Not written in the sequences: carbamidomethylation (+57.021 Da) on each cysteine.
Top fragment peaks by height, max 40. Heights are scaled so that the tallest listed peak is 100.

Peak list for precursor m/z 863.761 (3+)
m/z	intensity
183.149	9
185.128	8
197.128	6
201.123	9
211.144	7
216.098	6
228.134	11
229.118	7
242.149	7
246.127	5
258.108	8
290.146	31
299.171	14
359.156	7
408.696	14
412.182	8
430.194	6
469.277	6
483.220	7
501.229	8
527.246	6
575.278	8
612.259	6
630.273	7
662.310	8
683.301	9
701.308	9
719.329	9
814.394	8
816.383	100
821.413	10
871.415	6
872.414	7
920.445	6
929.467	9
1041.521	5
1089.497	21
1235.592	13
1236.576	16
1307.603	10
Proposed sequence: TAADAAEAIGIGLQAFCIPGSVADDR (99%)
Mods: only the fixed ones; Molecular formula: C110H177N31O39S; Share of listed intensity explained: 85%; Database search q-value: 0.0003
Peak assignments:
183.149	9	internal IP-CO
185.128	8	internal AI
197.128	6	unknown
201.123	9	unknown
211.144	7	internal IP
216.098	6	unknown
228.134	11	internal GIG
229.118	7	unknown
242.149	7	internal LQ
246.127	5	unknown
258.108	8	internal AAD
290.146	31	y2
299.171	14	internal GLQ
359.156	7	b4
408.696	14	y8^2+
412.182	8	b5-H2O
430.194	6	b5
469.277	6	unknown
483.220	7	b6-H2O
501.229	8	b6
527.246	6	internal PGSVAD
575.278	8	y5
612.259	6	b7-H2O
630.273	7	b7
662.310	8	y6
683.301	9	b8-H2O
701.308	9	b8
719.329	9	y7
814.394	8	b9
816.383	100	y8
821.413	10	unknown
871.415	6	b10
872.414	7	b10 isotope
920.445	6	unknown
929.467	9	y9
1041.521	5	b12
1089.497	21	y10
1235.592	13	unknown
1236.576	16	y11
1307.603	10	y12

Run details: Proteins were proteolysed with trypsin. The instrument in this experiment was Q Exactive; ions were fragmented by HCD.